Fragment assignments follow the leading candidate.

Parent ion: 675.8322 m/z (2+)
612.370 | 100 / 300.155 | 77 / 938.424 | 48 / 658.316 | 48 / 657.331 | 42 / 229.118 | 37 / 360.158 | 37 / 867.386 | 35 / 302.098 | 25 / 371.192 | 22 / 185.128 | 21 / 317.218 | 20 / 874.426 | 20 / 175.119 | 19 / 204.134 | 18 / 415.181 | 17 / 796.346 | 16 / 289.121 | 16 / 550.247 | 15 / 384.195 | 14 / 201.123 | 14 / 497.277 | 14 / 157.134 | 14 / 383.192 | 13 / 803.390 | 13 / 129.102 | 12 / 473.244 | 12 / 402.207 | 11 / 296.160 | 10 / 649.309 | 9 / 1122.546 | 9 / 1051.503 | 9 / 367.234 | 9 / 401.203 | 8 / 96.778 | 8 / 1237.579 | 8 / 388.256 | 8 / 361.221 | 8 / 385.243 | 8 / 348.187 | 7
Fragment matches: y1-H2O 129.102, a2 201.123, b2 229.118, b3 300.155, y3 348.187, int DALA 371.192, y5 550.247, y6 649.309, y7 796.346, y8-CH4SO 803.390, y8 867.386, y9-CH4SO 874.426, y9 938.424, y10 1051.503, y11 1122.546, y12 1237.579
Call: IDALAAM(ox)VSDSNK [99%]
Elemental formula: C55H95N15O22S
Calculated monoisotopic mass: 1349.6497 Da
Matched intensity: 41%
Bonds covered: 9 of 12
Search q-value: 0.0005
Neutral mass: 1349.650 Da

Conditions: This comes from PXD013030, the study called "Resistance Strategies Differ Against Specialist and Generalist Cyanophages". Sample conditions: organism: Synechococcus; treatment: cyanophage infection. Protease used: trypsin. Spectra were recorded on Q Exactive using HCD fragmentation.